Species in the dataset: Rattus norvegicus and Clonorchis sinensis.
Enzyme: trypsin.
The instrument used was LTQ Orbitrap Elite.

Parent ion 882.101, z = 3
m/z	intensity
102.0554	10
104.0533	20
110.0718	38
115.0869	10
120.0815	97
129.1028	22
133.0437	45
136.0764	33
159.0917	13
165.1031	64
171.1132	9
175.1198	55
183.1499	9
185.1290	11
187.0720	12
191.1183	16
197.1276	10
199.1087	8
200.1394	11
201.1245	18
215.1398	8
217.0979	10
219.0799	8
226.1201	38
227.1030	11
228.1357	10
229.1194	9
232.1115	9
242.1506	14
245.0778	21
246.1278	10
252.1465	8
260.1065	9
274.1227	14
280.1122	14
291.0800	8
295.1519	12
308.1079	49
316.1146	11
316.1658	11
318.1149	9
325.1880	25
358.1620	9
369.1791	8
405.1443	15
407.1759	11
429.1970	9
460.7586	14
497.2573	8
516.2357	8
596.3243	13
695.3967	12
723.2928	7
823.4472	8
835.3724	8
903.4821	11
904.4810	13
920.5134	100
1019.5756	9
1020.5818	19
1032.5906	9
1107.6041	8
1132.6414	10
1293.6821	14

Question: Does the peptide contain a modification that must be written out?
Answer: Yes, it carries carbamidomethylation on C2 and carbamidomethylation on C13.

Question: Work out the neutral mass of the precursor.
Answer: 2643.281 Da, calculated as (m/z − 1.00728) × 3.

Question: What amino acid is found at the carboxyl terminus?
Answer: R, arginine.

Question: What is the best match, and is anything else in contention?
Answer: FC(+57.02)VADELSMADIC(+57.02)LVPQVVNAHR
Estimated probability: 0.99

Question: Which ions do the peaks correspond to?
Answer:
m/z 102.06: immonium E
m/z 104.05: immonium M
m/z 110.07: immonium H
m/z 120.08: immonium F
m/z 133.04: immonium C(cam)
m/z 171.11: VA internal
m/z 175.12: y1
m/z 187.07: AD internal
m/z 197.13: VP internal
m/z 200.14: QV-CO internal
m/z 201.12: LS internal
m/z 219.08: SM internal
m/z 226.12: PQ internal
m/z 228.14: QV internal
m/z 229.12: DI internal
m/z 232.11: C(+57.02)V-CO internal
m/z 245.08: DE internal
m/z 246.13: IC(+57.02)-CO internal
m/z 260.11: C(+57.02)V internal
m/z 274.12: IC(+57.02) internal
m/z 280.11: a2
m/z 295.15: y2-NH3
m/z 308.11: b2
m/z 316.11: ADE internal
m/z 318.11: MAD internal
m/z 325.19: VPQ internal
m/z 358.16: DEL internal
m/z 405.14: SMAD internal
m/z 407.18: b3
m/z 429.20: ADEL internal
m/z 460.76: y8++
m/z 497.26: y4
m/z 596.32: y5
m/z 695.40: y6
m/z 823.45: y7
m/z 835.37: b7
m/z 903.48: y8-NH3
m/z 920.51: y8
m/z 1019.58: y9
m/z 1132.64: y10

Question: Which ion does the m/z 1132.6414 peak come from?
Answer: That's y10 at m/z 1132.6414, in other words the last 10 residues (LVPQVVNAHR), charge 1+.

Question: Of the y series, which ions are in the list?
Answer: y1, y4, y5, y6, y7, y8, y9 and y10.

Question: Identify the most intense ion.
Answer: Ion y8 is the peak at m/z 920.5134: the last 8 residues (PQVVNAHR), charge 1+.

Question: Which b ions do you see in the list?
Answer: b2, b3 and b7.